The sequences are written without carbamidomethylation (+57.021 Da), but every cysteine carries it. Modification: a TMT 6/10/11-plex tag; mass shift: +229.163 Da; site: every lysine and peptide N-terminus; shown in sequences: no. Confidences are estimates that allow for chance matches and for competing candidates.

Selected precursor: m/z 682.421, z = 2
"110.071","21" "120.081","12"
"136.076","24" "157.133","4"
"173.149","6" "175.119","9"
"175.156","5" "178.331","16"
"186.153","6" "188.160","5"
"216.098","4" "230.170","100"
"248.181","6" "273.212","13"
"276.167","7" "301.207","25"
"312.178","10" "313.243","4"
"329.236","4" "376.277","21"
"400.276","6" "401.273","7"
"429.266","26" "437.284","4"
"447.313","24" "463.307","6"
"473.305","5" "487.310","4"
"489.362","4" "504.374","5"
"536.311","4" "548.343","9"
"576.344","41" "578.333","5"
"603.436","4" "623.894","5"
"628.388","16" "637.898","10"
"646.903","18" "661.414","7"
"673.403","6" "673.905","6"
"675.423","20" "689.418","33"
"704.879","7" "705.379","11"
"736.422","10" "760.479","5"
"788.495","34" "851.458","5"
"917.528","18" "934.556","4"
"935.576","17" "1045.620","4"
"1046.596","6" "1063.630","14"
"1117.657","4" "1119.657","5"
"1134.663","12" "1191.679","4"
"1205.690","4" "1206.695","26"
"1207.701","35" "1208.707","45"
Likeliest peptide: AQFLVEKA
How sure: 99%
Alternative assignments: n/a
Modifications: only the fixed ones | Chemical formula: C58[13C]8H108N12[15N]2O16 | Calculated monoisotopic mass: 1362.8277 Da | Matched intensity: 44% | Cleavages seen: 6 of 7 | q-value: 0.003 | Measured neutral mass: 1362.827 Da | Order taken from the database: F3-L4
Assignments: 230.170 is tag ion, 788.495 is b5, 689.418 is b4, 429.266 is b2, 301.207 is b1, 447.313 is y2, 675.423 is y4, 917.528 is b6, 935.576 is y6, 1063.630 is y7, 273.212 is a1, 120.081 is F immonium, 637.898 is b7 2+, 548.343 is a3, 401.273 is a2, 673.905 is prec-NH3 2+, 1045.620 is y7-H2O

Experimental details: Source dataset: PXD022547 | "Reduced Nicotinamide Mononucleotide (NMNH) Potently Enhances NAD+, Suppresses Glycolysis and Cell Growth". Sample organism: Homo sapiens. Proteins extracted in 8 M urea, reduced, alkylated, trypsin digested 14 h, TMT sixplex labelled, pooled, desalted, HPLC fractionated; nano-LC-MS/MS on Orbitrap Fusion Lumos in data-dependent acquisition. Recorded for this sample: material: cultured cells. Digestion: trypsin. Mass spectrometer: Orbitrap Fusion Lumos. Fragmentation method: HCD.